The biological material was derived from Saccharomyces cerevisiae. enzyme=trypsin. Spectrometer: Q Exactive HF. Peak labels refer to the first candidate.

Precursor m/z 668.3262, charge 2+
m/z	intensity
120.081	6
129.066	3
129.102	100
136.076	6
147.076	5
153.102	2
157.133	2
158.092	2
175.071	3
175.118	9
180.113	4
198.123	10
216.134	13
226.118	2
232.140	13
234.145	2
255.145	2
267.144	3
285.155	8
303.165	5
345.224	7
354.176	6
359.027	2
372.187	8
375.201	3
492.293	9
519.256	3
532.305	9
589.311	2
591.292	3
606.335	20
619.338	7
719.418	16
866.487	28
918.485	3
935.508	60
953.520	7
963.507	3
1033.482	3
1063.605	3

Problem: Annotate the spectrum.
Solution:
mz,ion
935.508,y8-H3PO4
866.487,y7
606.335,y5
719.418,y6
216.134,int. SK
232.140,y2
198.123,int. SK-H2O
492.293,y4
532.305,y9-H3PO4++
175.118,y1
372.187,b4-H3PO4
285.155,b3-H2O
345.224,y3
619.338,parent-H3PO4++
120.081,Imm-F
303.165,b3
147.076,a2
519.256,b5-H3PO4
1063.605,y9-H3PO4
175.071,b2
375.201,int. FLN
1033.482,y8
158.092,y1-NH3
589.311,y5-NH3

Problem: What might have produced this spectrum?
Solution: SSKS[+79.9663]FLNFIGR
Chance of being right: 0.99